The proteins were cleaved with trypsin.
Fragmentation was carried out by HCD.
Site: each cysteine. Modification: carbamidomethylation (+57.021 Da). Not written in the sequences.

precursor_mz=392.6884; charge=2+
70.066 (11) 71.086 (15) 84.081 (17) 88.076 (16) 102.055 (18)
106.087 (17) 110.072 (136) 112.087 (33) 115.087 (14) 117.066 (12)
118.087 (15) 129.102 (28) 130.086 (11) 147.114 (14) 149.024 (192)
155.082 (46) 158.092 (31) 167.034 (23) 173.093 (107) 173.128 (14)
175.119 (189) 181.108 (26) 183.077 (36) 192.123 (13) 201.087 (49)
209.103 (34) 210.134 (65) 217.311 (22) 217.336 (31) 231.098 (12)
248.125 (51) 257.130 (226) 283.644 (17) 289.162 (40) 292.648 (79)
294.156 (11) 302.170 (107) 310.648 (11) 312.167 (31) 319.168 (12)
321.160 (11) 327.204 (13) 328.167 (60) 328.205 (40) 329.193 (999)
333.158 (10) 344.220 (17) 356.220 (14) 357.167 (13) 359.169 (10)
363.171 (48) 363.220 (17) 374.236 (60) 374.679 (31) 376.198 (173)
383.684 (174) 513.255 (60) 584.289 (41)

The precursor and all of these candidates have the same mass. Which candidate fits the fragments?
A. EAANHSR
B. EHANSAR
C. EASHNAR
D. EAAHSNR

Candidate D, EAAHSNR.

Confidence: secure, 99%
What each peak is: y_1 = 175.119, y_2 = 289.162, y_3 = 376.198, y_4 = 513.255, y_4++ = 257.130, y_5 = 584.289, y_5++ = 292.648, y_6++ = 328.167, b_2 = 201.087, y_1-NH3 = 158.092, y_3-NH3 = 359.169, y_4-H2O++ = 248.125, y_5-H2O++ = 283.644, b_2-H2O = 183.077, a_1 = 102.055, a_2 = 173.093, precursor-H2O++ = 383.684, int. AH-CO = 181.108, int. AH = 209.103, immonium H = 110.072, immonium R-NH3 = 112.087